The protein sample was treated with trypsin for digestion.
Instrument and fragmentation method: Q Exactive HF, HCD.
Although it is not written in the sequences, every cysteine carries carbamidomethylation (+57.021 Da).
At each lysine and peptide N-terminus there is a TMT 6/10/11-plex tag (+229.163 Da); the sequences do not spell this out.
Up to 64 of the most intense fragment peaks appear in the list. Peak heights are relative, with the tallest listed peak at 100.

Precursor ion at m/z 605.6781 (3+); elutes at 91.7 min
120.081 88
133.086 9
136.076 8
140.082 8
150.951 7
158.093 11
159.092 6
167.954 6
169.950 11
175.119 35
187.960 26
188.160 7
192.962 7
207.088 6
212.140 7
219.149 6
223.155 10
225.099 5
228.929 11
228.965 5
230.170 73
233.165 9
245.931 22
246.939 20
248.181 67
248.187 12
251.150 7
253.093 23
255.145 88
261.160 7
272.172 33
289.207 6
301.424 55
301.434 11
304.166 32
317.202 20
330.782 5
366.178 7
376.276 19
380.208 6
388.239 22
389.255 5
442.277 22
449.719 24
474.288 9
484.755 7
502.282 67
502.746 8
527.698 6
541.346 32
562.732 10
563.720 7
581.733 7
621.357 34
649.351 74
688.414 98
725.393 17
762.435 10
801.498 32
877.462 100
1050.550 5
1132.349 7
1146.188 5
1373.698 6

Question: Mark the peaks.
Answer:
175.119 y1
272.172 y2
442.277 y4
541.346 y5
688.414 y6
801.498 y7
317.202 b1
388.239 b2
502.282 b3
649.351 b4
762.435 b5
877.462 b6
158.093 y1-NH3
255.145 y2-NH3
289.207 a1
474.288 a3
621.357 a4
223.155 int(HL-CO)
225.099 int(DH-CO)
233.165 int(FL-CO)
251.150 int(HL)
253.093 int(DH)
261.160 int(FL)
304.166 int(FVG)
366.178 int(LDH)
120.081 imm. F
230.170 whole tag

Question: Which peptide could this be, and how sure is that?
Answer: SANFLDHLFVGIPR
Probability: 0.99